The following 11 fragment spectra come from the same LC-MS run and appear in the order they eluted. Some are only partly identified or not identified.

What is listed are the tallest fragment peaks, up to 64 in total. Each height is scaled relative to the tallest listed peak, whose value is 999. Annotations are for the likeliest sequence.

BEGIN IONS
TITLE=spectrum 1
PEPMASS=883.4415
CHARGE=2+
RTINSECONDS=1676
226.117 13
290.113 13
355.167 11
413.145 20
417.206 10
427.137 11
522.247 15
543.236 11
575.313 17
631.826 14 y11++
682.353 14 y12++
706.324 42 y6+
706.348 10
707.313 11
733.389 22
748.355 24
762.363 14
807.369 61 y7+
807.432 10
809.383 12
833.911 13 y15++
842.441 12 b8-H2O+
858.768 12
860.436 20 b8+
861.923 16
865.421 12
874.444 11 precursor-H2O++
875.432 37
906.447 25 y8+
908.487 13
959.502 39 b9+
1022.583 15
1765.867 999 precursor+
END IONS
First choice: VSDTTDKIVTGQMQSR - good

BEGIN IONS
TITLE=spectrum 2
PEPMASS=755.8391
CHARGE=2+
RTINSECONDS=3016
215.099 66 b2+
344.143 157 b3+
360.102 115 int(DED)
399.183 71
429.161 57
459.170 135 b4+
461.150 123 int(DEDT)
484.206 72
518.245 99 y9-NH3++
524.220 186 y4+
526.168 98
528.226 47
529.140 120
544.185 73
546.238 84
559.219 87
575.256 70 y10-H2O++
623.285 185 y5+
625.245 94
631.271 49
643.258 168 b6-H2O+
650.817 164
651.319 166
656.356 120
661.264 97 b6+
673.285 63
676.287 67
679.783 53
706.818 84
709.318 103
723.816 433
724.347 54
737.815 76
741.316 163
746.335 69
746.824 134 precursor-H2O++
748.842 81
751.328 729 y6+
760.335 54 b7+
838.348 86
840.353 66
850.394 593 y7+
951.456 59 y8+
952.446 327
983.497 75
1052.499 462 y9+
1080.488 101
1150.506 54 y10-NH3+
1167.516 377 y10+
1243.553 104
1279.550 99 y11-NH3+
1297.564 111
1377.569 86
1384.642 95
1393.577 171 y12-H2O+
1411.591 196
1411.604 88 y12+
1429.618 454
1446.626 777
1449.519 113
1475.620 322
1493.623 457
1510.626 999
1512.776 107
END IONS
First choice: VDEDTTVQVDMMK - firm

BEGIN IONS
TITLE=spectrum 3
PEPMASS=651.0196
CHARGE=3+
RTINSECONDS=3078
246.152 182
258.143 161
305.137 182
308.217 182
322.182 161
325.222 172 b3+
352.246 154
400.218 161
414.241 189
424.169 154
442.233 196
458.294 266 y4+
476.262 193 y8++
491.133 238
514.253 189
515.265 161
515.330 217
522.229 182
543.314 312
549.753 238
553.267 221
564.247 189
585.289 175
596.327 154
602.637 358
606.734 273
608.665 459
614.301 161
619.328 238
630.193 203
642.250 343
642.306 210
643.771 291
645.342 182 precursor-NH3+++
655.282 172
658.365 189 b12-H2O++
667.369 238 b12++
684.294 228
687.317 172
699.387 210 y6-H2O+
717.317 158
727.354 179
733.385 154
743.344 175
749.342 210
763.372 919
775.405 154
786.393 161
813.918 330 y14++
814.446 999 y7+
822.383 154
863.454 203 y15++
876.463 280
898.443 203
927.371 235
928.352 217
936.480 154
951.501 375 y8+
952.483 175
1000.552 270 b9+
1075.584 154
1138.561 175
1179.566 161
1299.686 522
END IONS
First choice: KPVAFTNEIHPVC[+57.0215]LPTK - good

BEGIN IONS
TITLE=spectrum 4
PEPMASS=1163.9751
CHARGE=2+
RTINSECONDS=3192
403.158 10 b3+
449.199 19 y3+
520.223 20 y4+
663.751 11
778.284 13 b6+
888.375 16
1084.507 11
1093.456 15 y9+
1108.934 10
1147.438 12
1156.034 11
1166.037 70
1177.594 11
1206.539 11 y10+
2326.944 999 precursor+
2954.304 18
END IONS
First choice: LC[+57.0215]EC[+57.0215]SQDEVLTEDLDANC[+57.0215]R - good

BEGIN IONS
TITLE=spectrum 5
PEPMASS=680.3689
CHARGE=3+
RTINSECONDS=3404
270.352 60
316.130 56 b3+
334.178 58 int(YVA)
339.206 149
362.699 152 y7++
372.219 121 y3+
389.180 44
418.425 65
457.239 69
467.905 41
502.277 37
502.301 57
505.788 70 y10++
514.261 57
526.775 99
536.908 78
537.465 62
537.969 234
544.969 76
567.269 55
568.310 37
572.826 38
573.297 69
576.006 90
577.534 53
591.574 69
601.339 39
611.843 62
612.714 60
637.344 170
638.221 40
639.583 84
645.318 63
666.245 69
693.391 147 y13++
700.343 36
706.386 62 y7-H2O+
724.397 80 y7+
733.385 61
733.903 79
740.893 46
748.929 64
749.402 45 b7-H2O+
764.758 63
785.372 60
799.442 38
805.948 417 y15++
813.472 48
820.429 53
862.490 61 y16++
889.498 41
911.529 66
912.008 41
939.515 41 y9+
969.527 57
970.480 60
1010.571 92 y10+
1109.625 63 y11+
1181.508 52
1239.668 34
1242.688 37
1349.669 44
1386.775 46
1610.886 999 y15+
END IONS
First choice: MSPIPQIYVASKPPSAPQK - good

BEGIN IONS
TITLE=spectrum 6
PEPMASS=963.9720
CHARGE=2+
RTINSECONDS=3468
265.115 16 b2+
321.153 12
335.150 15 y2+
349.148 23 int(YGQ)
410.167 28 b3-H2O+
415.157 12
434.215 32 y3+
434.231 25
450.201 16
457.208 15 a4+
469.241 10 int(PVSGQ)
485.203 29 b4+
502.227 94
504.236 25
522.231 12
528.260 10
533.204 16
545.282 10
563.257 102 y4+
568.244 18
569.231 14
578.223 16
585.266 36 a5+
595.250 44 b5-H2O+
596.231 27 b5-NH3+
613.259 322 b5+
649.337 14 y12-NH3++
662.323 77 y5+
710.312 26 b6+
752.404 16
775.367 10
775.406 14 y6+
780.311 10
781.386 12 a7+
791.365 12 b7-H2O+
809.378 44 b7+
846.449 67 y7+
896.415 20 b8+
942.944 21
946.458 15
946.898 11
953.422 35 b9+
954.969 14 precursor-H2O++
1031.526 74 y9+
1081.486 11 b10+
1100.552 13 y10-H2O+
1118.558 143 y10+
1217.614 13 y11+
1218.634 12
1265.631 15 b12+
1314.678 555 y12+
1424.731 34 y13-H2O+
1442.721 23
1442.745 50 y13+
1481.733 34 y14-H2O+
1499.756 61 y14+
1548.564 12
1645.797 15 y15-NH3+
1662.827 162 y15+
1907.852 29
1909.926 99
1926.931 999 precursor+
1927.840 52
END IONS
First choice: YTYGQPVSGQALVEVC[+57.0215]R - firm

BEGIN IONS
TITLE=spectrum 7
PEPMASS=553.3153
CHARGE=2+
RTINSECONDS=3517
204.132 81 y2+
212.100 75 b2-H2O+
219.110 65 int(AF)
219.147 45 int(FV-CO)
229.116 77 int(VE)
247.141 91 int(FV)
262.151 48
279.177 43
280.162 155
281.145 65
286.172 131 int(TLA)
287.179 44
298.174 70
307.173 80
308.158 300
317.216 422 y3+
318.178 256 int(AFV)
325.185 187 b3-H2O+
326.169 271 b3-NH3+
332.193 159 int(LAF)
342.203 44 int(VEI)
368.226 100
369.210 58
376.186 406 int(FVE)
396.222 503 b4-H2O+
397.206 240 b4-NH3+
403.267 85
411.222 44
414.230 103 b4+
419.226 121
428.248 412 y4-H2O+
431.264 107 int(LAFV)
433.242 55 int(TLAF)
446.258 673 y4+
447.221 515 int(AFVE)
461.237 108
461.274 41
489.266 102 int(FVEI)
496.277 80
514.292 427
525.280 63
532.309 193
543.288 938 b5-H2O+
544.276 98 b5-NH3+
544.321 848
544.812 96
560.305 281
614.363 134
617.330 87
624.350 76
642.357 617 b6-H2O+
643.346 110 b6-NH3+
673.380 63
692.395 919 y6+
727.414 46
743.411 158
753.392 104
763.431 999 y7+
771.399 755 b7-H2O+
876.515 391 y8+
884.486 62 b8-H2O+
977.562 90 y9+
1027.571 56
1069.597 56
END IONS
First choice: QTLAFVEIGK - firm

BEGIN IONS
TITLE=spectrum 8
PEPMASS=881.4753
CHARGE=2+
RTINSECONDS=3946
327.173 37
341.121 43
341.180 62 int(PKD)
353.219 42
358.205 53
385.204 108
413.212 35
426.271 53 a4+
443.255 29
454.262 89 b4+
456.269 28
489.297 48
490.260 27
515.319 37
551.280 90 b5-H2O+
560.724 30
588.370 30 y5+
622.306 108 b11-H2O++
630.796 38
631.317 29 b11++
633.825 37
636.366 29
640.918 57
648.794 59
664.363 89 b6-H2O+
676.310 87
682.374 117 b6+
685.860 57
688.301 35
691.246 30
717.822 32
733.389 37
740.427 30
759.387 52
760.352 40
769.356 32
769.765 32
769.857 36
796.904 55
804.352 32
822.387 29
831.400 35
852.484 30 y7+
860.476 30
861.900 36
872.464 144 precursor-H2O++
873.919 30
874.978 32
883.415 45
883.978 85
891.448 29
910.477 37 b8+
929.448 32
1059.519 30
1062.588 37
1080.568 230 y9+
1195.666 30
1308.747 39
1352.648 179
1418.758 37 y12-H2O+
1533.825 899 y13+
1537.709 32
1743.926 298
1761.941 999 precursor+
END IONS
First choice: EVPKDIPMTYSLQLK - good

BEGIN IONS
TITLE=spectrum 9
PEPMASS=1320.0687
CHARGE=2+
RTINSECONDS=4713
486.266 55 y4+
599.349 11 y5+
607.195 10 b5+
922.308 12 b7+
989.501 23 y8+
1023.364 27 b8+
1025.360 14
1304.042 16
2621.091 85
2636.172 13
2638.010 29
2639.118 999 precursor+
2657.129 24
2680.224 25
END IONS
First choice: C[+57.0215]TANC[+57.0215]EWTPDMNGIEFNLPNQK - good

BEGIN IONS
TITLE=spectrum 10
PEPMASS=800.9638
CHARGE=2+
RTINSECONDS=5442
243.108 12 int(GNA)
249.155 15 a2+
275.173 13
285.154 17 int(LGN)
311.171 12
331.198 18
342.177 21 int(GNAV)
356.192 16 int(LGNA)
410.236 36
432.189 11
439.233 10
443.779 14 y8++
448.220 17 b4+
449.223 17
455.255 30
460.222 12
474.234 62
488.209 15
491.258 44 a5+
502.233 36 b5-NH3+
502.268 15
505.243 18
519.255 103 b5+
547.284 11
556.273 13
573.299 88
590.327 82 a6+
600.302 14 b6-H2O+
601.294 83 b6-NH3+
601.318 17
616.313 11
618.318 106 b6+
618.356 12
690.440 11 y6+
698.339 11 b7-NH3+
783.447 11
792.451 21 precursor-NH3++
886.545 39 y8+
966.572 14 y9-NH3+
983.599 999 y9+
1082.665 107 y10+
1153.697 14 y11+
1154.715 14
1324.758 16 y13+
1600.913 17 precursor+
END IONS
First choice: YLGNAVPPVFAIIAR - good

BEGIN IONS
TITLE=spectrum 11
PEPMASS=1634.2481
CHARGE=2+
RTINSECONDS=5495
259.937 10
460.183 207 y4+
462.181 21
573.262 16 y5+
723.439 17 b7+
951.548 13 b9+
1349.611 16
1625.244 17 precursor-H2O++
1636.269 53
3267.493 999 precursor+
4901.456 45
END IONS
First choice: DLKPAVVEVYDYYQPSDAFETTYIPPC[+57.0215]S - tentative

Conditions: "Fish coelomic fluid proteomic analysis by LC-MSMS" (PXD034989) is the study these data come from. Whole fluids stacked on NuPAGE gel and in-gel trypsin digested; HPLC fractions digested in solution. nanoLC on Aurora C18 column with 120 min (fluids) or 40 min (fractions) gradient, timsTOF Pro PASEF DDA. Peptides were generated by digestion with trypsin. Recorded on timsTOF Pro.